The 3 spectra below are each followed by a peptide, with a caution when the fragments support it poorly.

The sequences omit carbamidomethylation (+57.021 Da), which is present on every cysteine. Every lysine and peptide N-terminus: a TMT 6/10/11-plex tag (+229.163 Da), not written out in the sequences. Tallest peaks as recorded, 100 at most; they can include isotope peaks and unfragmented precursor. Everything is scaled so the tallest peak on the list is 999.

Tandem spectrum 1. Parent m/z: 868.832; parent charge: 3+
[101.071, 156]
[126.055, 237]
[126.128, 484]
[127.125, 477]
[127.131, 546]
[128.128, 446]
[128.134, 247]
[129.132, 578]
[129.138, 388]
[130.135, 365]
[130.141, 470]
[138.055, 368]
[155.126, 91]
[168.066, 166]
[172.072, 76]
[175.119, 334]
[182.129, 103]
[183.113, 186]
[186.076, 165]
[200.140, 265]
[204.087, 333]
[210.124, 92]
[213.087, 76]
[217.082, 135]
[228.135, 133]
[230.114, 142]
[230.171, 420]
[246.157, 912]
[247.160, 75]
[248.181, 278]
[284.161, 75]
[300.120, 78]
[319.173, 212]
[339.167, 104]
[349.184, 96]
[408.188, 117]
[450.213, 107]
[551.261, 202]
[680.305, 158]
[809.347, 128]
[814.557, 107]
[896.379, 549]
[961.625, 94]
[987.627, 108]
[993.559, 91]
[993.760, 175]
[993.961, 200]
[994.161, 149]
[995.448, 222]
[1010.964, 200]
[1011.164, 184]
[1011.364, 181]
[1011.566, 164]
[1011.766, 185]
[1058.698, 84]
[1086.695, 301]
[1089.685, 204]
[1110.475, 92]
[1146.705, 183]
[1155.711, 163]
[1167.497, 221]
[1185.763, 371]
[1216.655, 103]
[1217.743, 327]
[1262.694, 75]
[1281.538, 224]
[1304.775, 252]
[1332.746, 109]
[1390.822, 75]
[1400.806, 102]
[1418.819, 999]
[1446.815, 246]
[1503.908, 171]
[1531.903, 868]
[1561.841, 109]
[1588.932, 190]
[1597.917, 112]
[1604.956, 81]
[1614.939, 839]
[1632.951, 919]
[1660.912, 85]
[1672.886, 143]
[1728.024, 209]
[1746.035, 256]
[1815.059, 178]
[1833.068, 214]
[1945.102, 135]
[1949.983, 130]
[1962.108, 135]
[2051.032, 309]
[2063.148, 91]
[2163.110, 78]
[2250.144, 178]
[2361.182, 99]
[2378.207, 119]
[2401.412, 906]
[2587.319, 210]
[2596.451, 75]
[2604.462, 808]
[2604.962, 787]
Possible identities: unknown

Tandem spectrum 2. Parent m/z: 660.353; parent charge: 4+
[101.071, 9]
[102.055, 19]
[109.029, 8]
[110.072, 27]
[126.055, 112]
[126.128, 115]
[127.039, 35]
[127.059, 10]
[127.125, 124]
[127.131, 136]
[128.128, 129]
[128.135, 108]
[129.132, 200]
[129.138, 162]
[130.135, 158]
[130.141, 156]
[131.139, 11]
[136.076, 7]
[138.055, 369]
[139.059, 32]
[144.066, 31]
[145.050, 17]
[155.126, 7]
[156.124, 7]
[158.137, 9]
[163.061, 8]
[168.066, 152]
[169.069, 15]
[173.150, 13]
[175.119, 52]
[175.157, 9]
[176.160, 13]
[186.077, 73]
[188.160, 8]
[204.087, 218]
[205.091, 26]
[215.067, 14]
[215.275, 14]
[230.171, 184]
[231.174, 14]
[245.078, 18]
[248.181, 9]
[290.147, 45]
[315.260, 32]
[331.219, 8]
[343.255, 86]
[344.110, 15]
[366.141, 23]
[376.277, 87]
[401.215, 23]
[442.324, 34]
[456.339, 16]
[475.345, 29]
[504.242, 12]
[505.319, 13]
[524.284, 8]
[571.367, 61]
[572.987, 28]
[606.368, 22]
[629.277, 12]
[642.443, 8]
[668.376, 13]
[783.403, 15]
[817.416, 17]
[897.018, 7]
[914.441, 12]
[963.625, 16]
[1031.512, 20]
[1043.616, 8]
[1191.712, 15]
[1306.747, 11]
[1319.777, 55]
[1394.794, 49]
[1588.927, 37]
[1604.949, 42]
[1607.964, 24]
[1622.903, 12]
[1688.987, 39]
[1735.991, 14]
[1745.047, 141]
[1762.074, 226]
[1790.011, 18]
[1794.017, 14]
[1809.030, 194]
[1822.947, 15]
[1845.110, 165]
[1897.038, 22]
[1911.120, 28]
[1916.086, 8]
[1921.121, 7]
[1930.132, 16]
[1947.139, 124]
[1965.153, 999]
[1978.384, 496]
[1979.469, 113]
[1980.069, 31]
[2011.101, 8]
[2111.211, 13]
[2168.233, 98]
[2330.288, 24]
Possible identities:
- LIDNN[Glycan:HexNAc2Hex2Fuc1]KTEK, probability 0.90
Elemental formula: C103[13C]12H195N18[15N]3O47; Order not fixed by the main ion series: none
Peak annotations: y1 at 376.277, y2 at 505.319, y3 at 606.368, y4 at 963.625, y6 at 1191.712, y7 at 1306.747, b1 at 343.255, b2 at 456.339, b3 at 571.367, a1 at 315.260, HexNAc fragment oxonium at 138.055, HexNAc fragment oxonium at 144.066, HexNAc-2H2O oxonium at 168.066, HexNAc-H2O oxonium at 186.077, HexNAc oxonium at 204.087, HexHexNAc oxonium at 366.141, Y0 at 1762.074, Y1 at 1965.153, Y1+Fuc at 2111.211, Y2 at 2168.233, Y3 at 2330.288, imm(E) at 102.055, whole tag at 230.171, tag reporter at 126.128, tag reporter at 127.125, tag reporter at 127.131, tag reporter at 128.128, tag reporter at 128.135, tag reporter at 129.132, tag reporter at 129.138, tag reporter at 130.135, tag reporter at 130.141, tag reporter at 131.139, HexNAc fragment oxonium M+1 at 139.059, HexNAc-2H2O oxonium M+1 at 169.069, HexNAc oxonium M+1 at 205.091, whole tag M+1 at 231.174

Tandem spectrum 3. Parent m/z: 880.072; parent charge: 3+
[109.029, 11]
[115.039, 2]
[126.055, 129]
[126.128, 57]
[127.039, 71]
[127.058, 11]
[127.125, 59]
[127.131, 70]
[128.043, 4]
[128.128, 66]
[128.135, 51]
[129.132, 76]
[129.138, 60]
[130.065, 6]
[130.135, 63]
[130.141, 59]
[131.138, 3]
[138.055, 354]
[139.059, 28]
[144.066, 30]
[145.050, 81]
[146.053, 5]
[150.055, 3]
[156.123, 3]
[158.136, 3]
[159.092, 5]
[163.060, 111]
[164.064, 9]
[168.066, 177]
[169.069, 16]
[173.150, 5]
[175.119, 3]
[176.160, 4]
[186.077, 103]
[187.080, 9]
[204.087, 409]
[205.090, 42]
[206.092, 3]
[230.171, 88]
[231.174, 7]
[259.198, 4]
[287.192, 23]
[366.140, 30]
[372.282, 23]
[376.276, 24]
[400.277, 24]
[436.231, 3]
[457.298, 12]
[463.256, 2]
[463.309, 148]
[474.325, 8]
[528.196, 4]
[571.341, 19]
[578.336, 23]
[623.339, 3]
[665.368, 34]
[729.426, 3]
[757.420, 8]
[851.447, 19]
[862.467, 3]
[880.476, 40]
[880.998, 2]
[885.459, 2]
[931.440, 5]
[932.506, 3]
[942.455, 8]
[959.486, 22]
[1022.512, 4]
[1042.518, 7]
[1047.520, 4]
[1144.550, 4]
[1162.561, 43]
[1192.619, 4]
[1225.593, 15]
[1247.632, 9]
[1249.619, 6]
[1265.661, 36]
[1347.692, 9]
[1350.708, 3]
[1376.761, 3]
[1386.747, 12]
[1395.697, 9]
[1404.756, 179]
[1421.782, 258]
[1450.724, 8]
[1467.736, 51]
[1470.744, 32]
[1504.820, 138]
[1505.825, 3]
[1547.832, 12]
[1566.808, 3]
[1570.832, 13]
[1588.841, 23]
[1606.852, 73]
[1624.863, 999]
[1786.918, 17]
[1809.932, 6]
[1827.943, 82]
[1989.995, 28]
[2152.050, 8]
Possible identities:
- GIGN[Glycan:HexNAc2Hex5]WSDSK, probability 0.90
Elemental formula: C103[13C]8H178N16[15N]2O54; Order not fixed by the main ion series: none
Peak annotations: y1 at 376.276, y2 at 463.309, y3 at 578.336, y4 at 665.368, y5 at 851.447, b1 at 287.192, b2 at 400.277, b3 at 457.298, b4 at 571.341, b7 at 959.486, a2 at 372.282, HexNAc fragment oxonium at 138.055, HexNAc fragment oxonium at 144.066, HexNAc-2H2O oxonium at 168.066, HexNAc-H2O oxonium at 186.077, HexNAc oxonium at 204.087, HexHexNAc oxonium at 366.140, Y0 at 1421.782, Y1 at 1624.863, Y2 at 1827.943, Y3 at 1989.995, whole tag at 230.171, tag reporter at 126.128, tag reporter at 127.125, tag reporter at 127.131, tag reporter at 128.128, tag reporter at 128.135, tag reporter at 129.132, tag reporter at 129.138, tag reporter at 130.135, tag reporter at 130.141, tag reporter at 131.138, HexNAc fragment oxonium M+1 at 139.059, HexNAc-2H2O oxonium M+1 at 169.069, HexNAc-H2O oxonium M+1 at 187.080, HexNAc oxonium M+1 at 205.090, HexNAc oxonium M+2 at 206.092, whole tag M+1 at 231.174

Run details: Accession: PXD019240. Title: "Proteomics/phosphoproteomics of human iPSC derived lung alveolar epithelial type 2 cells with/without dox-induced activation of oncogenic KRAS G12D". Species of origin: Homo sapiens. Digested with trypsin. Instrument = Q Exactive HF-X. The software merged each recognised isotope cluster into one peak at charge 1.